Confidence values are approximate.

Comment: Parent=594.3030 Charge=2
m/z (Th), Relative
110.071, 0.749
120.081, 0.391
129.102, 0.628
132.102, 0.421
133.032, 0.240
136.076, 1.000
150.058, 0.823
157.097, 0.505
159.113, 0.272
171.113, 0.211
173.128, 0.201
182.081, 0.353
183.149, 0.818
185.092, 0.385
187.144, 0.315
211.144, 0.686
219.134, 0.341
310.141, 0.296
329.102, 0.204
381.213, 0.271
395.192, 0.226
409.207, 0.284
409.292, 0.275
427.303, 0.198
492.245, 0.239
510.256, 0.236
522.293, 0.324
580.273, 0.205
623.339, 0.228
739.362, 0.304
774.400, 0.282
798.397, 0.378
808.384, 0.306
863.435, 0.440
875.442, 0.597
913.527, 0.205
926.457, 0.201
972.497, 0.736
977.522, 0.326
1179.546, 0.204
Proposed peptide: LPPDVTTQSVM
Conf.: strong, 90%
Modifications: none | Formula: C51H86N12O18S | Monoisotopic mass: 1186.5904 Da | Neutral mass: 1186.591 Da | Order not fixed by the main ion series: L1-P2, P3-V5, T7-V10
Ions assigned:
* 150.058 = y1
* 211.144 = b2
* 522.293 = b5
* 623.339 = b6
* 183.149 = a2

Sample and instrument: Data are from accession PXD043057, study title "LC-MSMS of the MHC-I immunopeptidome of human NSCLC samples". Source species: Homo sapiens. Proteolytic digestion was not part of the sample preparation. The instrument was orbitrap.